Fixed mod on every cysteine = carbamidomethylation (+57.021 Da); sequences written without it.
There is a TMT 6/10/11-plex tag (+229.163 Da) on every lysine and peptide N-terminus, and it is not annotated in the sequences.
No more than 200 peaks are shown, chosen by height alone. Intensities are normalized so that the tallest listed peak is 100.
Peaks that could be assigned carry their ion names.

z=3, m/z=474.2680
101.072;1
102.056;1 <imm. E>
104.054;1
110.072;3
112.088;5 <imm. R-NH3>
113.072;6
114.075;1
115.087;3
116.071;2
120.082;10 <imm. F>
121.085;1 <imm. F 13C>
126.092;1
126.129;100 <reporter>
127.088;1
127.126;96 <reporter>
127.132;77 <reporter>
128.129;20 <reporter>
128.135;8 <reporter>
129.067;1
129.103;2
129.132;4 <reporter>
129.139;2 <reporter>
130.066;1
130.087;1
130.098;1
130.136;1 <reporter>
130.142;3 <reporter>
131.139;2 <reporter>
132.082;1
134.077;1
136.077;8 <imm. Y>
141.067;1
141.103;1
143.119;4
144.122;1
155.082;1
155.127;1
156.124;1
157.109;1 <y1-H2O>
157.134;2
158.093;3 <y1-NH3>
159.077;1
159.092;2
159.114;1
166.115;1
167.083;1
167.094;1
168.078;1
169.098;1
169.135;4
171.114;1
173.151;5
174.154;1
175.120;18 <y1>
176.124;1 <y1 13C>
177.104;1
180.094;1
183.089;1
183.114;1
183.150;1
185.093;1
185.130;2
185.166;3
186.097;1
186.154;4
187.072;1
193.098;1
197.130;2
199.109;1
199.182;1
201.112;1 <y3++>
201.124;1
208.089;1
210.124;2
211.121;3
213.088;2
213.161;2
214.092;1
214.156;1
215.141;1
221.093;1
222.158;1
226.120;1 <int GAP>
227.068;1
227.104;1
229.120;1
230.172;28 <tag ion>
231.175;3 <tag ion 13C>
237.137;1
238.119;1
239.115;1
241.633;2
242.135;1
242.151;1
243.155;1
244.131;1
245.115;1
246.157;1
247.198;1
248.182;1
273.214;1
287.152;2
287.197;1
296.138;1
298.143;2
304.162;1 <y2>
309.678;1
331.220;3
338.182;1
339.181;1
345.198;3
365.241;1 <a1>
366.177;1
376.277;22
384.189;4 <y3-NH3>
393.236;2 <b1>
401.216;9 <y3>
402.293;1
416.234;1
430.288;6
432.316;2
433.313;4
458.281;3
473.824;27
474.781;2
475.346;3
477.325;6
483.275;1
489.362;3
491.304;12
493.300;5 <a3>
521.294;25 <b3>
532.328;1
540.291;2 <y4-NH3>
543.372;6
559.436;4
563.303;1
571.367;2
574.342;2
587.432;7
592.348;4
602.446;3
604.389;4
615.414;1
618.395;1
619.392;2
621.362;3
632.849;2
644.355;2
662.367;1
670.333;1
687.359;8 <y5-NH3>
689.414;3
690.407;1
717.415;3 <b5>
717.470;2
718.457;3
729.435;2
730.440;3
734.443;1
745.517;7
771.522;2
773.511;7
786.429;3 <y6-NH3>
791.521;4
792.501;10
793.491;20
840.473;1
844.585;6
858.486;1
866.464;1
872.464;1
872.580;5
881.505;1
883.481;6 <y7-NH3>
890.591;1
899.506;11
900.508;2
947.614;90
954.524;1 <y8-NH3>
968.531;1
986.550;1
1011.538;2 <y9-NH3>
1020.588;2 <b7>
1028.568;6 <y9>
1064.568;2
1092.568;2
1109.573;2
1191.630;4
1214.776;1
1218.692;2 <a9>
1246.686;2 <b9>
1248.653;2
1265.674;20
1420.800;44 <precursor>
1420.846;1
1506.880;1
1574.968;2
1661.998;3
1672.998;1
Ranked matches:
#1 YGAPVFRPER: 99%
Elemental formula: C63[13C]4H102N17[15N]O16 | Bond coverage: 6 of 9 | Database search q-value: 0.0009 | Protein: Bifunctional chorismate mutase/prephenate dehydratase (pheA, Q0KDI2) | Protein's organism: Cupriavidus necator | Order not shown by the fragments: G2-A3, P4-V5, F6-R7

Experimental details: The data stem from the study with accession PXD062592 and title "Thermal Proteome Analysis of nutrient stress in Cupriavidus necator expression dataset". Taxon: Cupriavidus necator H16. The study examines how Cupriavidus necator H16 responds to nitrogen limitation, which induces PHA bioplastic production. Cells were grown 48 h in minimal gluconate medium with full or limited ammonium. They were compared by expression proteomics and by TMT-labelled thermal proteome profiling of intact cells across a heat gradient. Sample details: strain: H16; material: cells. Cleavage enzyme: trypsin. Source instrument: Q Exactive. Processing: isotope clusters collapsed and converted to charge 1; other peaks left as measured.